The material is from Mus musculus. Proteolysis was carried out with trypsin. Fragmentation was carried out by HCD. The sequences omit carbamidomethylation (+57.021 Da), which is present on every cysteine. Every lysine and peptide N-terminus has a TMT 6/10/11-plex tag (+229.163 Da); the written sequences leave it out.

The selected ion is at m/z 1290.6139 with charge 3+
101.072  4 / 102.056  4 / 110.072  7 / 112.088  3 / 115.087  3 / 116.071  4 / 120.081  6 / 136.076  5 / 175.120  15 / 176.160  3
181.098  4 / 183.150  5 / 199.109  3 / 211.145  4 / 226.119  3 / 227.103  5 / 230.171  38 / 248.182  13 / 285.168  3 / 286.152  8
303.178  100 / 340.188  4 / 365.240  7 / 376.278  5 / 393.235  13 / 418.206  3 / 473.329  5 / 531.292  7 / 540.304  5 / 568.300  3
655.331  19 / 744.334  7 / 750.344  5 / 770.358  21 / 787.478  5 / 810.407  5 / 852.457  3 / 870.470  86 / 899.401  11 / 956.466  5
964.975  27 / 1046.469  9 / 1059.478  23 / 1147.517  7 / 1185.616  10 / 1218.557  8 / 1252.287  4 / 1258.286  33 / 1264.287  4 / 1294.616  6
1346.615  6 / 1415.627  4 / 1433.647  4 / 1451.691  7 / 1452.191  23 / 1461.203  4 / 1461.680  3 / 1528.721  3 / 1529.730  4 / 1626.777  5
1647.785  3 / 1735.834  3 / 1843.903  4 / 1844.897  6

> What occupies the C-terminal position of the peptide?
Arginine, symbol R.

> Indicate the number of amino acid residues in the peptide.
Peptide length = 30 residues.

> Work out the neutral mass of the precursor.
With 1.00728 as the proton mass, (m/z − 1.00728) × 3 = 3868.820 Da.

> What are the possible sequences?
YFDDEFTAQSITIT[Phospho]PPDRYDSLDPLELDQR
Certainty: 0.95

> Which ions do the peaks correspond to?
175.120 y1 | 303.178 y2 | 418.206 y3 | 531.292 y4 | 870.470 y7 | 1185.616 y10 | 810.407 y13²⁺ | 964.975 y16²⁺ | 393.235 b1 | 540.304 b2 | 655.331 b3 | 770.358 b4 | 899.401 b5 | 1046.469 b6 | 1147.517 b7 | 1218.557 b8 | 1346.615 b9 | 1433.647 b10 | 1647.785 b12 | 285.168 y2-H2O | 286.152 y2-NH3 | 852.457 y7-H2O | 956.466 y16-NH3²⁺ | 1415.627 b10-H2O | 1528.721 b11-H2O | 1843.903 b14-H3PO4 | 1451.691 b23-H3PO4²⁺ | 365.240 a1 | 183.150 internal-PL-CO | 211.145 internal-PL | 340.188 internal-PLE | 568.300 internal-PLELD | 744.334 internal-PPDRYD | 101.072 immonium Q | 102.056 immonium E | 112.088 immonium R-NH3 | 120.081 immonium F | 136.076 immonium Y | 230.171 cleaved tag | 1529.730 b11-H2O isotope | 1844.897 b14-H3PO4 isotope